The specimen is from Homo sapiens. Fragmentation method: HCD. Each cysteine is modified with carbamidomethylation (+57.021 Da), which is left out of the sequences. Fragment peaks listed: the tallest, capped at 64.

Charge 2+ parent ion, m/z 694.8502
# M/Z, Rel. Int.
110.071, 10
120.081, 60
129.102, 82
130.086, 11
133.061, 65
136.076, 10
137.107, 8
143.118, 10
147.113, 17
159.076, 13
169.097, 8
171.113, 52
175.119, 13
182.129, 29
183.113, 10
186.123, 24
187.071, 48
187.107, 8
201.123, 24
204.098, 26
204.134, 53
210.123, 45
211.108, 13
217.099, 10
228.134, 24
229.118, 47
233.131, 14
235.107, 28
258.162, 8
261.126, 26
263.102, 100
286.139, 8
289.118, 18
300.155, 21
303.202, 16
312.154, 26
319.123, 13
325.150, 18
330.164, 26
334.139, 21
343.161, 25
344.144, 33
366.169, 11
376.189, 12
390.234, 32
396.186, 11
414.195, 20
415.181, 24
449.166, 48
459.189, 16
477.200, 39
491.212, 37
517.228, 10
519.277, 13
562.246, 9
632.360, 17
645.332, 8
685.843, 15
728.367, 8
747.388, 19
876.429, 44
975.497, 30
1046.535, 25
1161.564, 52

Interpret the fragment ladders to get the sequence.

With a charge of 2+, the precursor at m/z 694.8502 amounts to 1387.686 Da as a neutral molecule.

Beginning at water plus a proton (19.018), read the y ions from the C-terminus:
y1 147.113: +128.095 = K
y2 204.134: +57.021 = G
y3 303.202: +99.068 = V
y4 390.234: +87.032 = S
y5 519.277: +129.043 = E
y6 632.360: +113.083 = L/I
y7 747.388: +115.028 = D
y8 876.429: +129.041 = E
y9 975.497: +99.068 = V
y10 1046.535: +71.038 = A
y11 1161.564: +115.029 = D
Intact peptide (MH+) less the final y ion: 227.13 = a gap (could be A + R, or L/I + N, or Q + V, in either order)

Take a proton (1.007) as the start and read the b series from the N-terminus:
b2 228.134: +227.127 = a gap (could be A + R, or L/I + N, or Q + V, in either order)
b3 343.161: +115.027 = D
b4 414.195: +71.034 = A

These steps get as far as [227.127 Da]DAVEDLESVGK, leaving the gaps open. Read L as L or I.

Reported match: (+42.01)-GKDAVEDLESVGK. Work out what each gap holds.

The gap of 227.127 is (+42.01)-GK, calculated 227.127.
The whole peptide comes to 1387.683 Da, against 1387.686 measured.

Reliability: very high
Identified fragments: 129.102 -> y1-H2O, 130.086 -> y1-NH3, 147.113 -> y1, 186.123 -> y2-H2O, 187.107 -> y2-NH3, 204.134 -> y2, 210.123 -> b2-H2O, 211.108 -> b2-NH3, 228.134 -> b2, 286.139 -> int DAV, 300.155 -> int AVE, 303.202 -> y3, 312.154 -> int LES-H2O, 325.150 -> b3-H2O, 330.164 -> int LES, 343.161 -> b3, 344.144 -> int VED, 390.234 -> y4, 396.186 -> b4-H2O, 414.195 -> b4, 415.181 -> int DAVE, 519.277 -> y5, 632.360 -> y6, 645.332 -> y12^2, 685.843 -> parent-H2O^2, 747.388 -> y7, 876.429 -> y8, 975.497 -> y9, 1046.535 -> y10, 1161.564 -> y11